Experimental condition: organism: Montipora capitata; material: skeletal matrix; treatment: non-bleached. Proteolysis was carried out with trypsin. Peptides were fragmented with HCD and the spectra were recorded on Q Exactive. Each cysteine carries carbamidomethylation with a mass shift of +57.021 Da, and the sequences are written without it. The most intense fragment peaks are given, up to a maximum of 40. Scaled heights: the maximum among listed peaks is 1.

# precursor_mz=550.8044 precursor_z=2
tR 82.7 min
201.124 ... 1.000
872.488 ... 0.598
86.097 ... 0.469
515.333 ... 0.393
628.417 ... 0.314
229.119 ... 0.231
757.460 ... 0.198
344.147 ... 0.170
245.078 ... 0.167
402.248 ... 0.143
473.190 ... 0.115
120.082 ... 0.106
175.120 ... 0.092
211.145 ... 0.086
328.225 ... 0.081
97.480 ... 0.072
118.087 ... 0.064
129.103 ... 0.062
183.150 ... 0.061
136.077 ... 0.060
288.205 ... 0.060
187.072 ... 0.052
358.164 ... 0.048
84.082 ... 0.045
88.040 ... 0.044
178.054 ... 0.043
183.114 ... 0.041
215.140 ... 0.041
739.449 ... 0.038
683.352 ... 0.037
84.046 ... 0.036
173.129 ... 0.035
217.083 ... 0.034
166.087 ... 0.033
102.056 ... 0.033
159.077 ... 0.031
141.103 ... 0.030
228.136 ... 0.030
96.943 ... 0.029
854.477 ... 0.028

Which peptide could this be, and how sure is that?
DLDEILNIR
Certainty: 0.99
Not ruled out: -

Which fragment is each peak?
84.05 [Imm-E-18] | 86.10 [Imm-L/I] | 88.04 [a(1)] | 102.06 [Imm-E] | 175.12 [y(1)] | 201.12 [a(2)] | 217.08 [int(DE-28)] | 228.14 [int(LN)] | 229.12 [b(2)] | 245.08 [int(DE)] | 288.21 [y(2)] | 344.15 [b(3)] | 358.16 [int(LDE)] | 402.25 [y(3)] | 473.19 [b(4)] | 515.33 [y(4)] | 628.42 [y(5)] | 739.45 [y(6)-18] | 757.46 [y(6)] | 854.48 [y(7)-18] | 872.49 [y(7)]